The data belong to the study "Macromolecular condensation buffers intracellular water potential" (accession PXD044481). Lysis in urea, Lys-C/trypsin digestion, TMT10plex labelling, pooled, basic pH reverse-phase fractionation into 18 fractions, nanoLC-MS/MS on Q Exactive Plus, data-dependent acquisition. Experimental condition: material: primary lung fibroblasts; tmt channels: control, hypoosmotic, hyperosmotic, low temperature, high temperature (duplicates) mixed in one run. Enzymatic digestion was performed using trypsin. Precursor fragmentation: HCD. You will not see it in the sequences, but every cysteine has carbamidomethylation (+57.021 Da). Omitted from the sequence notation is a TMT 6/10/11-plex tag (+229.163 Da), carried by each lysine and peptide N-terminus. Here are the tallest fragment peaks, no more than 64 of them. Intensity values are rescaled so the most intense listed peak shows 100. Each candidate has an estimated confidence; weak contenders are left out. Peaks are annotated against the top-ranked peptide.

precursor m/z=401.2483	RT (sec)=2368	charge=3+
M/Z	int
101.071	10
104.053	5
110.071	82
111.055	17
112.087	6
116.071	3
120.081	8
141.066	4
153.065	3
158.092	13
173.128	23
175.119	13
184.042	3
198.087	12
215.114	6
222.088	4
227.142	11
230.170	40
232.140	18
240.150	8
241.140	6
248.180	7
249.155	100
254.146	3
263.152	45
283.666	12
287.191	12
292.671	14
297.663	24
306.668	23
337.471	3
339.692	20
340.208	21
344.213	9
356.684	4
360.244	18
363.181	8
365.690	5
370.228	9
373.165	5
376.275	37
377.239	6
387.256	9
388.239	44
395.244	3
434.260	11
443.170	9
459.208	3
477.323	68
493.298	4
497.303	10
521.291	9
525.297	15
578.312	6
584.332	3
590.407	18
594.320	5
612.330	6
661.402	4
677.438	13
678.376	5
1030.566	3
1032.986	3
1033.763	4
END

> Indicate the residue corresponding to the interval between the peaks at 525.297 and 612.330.
The spacing comes out at 87.033. That corresponds to serine (S), residue mass 87.032.

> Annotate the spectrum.
376.275,y1
477.323,y2
590.407,y3
677.438,y4
287.191,b1
388.239,b2
525.297,b3
263.152,b3²⁺
612.330,b4
306.668,b4²⁺
370.228,b2-H2O
254.146,b3-H2O²⁺
594.320,b4-H2O
297.663,b4-H2O²⁺
360.244,a2
497.303,a3
584.332,a4
395.244,precursor-H2O³⁺
110.071,imm(H)
230.170,cleaved tag

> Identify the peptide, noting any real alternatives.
{"GTHSLTK": 0.99}